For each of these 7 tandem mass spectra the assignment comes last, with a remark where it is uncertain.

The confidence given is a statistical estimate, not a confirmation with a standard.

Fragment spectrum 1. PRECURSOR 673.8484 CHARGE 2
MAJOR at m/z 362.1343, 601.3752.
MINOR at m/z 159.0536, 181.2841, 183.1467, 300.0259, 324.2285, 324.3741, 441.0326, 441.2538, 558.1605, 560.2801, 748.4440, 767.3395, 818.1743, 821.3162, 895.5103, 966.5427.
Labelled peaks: PIL internal 324.2285; b_3-H2O 362.1343; y_5 601.3752; y_6 748.4440; y_7 895.5103; y_8 966.5427
Candidate: DTYAFFPILMK selected as M+1 0.90
Formula: C66H96N12O16S | Calculated monoisotopic mass: 1344.6788 Da | Bond coverage: 4 of 10 | Neutral mass: 1345.682 Da (M+1 peak)

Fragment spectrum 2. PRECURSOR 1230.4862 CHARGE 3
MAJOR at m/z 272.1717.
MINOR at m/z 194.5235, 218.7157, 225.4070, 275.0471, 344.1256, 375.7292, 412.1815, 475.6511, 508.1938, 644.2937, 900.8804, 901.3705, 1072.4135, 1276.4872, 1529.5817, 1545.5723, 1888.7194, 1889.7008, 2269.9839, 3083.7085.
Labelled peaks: y_2 272.1717; DPM internal 344.1256; PGEQ internal 412.1815; y_5 644.2937; y_16 2+ 900.8804; y_11 1276.4872; b_17 1545.5723; b_20 1888.7194
Candidate: SDSPGGGGGGHSDSFQDPMDPGEQLGSDDEEQEDPR selected as M+1 0.60 or something unlisted 0.40
Neutral mass: 3688.437 Da (M+1 peak)

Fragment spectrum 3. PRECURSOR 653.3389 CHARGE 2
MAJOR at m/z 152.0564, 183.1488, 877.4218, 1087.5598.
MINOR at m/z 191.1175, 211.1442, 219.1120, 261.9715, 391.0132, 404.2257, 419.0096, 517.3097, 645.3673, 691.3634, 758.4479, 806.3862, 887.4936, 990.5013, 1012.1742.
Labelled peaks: PL-CO internal 183.1488; a_2 191.1175; PL internal 211.1442; b_2 219.1120; y_6 691.3634; y_7 806.3862; y_8 877.4218; y_9 990.5013; y_10 1087.5598
Candidate: AFPLADTN[Deamidated]LSQK 0.60 or AFPLADTNLSQ[Deamidated]K 0.25 or something unlisted 0.15
Protein: Small nuclear ribonucleoprotein associated homolog 13 (snu-13, Q21568) | Species: Caenorhabditis elegans | Neutral mass: 1304.663 Da

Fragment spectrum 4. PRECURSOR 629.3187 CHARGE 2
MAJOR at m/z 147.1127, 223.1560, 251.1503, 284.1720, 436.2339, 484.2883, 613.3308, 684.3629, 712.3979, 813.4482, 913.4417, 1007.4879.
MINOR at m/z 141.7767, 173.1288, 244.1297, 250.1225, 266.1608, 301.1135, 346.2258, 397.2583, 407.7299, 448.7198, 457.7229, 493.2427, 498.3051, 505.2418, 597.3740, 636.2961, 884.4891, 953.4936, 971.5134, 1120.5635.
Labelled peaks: y_1 147.1127; a_2 223.1560; GSV internal 244.1297; y_2 250.1225; b_2 251.1503; b_3-H2O 346.2258; y_5 493.2427; y_10 1007.4879; y_11 1120.5635
Candidate: HLLNEASGSVCK 0.70 or something unlisted 0.30
Neutral mass: 1256.623 Da

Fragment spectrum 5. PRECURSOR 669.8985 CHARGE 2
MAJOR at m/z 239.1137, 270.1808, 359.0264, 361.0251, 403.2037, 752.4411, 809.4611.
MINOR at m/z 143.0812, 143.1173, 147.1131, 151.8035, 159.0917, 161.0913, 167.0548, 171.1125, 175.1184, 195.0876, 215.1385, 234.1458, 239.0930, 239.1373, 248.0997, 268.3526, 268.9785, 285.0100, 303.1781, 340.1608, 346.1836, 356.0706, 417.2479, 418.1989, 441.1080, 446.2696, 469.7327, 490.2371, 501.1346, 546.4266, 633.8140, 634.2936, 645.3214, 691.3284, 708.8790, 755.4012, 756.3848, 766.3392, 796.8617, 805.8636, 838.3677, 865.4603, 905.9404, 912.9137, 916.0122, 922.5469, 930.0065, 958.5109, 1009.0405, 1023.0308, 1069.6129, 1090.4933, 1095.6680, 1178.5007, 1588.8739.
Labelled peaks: a_2 143.1173; b_2 171.1125; y_1 175.1184; b_3 270.1808; b_4 417.2479; y_7 752.4411; y_8 809.4611; y_9 922.5469; y_10 1069.6129
Candidate: GLVFIGPPAQAIR 0.99
Formula: C63H103N17O15 | Calculated monoisotopic mass: 1337.7820 Da | Mass error: +0.4 ppm | Bond coverage: 6 of 12 | Protein: Methylcrotonoyl-CoA carboxylase subunit alpha, mitochondrial (mccc-1, O45430) | Species: Caenorhabditis elegans | Neutral mass: 1337.782 Da

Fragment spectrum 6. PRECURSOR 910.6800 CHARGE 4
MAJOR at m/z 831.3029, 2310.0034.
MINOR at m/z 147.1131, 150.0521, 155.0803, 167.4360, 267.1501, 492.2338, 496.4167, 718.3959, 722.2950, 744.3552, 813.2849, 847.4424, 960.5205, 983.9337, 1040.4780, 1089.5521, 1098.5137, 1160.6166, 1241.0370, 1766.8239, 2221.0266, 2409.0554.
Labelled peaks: y_1 147.1131; a_2 267.1501; b_12 3+ 492.2338; y_6 718.3959; y_7 847.4424; y_8 960.5205; b_16 2+ 983.9337; b_17 2+ 1040.4780; y_9 1089.5521; y_10 1160.6166; b_19 2310.0034; b_20 2409.0554
Candidate: FFDVDAEQTRHQYDDVLN[Deamidated]DVAAELEDETLLK 0.85 or FFDVDAEQTRHQYDDVLNDVAAELEDETLLK selected as M+1 0.05
Formula: C159H239N39O59 | Calculated monoisotopic mass: 3638.6900 Da | Mass error: +0.2 ppm | Bond coverage: 11 of 30 | Protein: Nuclear anchorage protein 1 (anc-1, Q9N4M4) | Species: Caenorhabditis elegans | Neutral mass: 3638.691 Da

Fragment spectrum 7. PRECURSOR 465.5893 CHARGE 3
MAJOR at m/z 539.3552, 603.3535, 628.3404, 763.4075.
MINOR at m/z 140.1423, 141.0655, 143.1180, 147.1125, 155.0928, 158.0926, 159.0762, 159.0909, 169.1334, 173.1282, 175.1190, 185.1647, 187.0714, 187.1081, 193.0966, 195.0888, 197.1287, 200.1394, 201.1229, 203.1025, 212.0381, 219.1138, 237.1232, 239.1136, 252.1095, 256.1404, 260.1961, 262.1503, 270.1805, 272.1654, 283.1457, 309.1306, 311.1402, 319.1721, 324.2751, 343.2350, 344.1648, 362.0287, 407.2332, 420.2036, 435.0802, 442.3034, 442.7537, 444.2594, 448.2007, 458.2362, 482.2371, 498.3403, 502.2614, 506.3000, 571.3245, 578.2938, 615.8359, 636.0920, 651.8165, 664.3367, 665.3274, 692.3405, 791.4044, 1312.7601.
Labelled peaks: y_1 147.1125; PV-CO internal 169.1334; b_2 187.1081; PV internal 197.1287; y_2 260.1961; y_3-CH4SO 343.2350; PVM[Oxidation] internal 344.1648; y_3 407.2332; y_4-CH4SO 442.3034; b_4 458.2362; y_4 506.3000; y_5-CH4SO 539.3552; b_5 571.3245; y_5 603.3535; b_6 628.3404; a_7 763.4075; b_7 791.4044
Candidate: VSRDIGYPVM[Oxidation]IK selected as M+1 0.99
Formula: C62H104N16O18S | Calculated monoisotopic mass: 1392.7435 Da | Bond coverage: 9 of 11 | Protein: Propionyl-CoA carboxylase alpha chain, mitochondrial (pcca-1, Q19842) | Species: Caenorhabditis elegans | Neutral mass: 1393.746 Da (M+1 peak)

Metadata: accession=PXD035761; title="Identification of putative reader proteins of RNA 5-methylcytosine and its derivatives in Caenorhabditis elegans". Sample origin: Caenorhabditis elegans. Digestion: trypsin. Run on Q Exactive. The software merged each recognised isotope cluster into one peak at charge 1.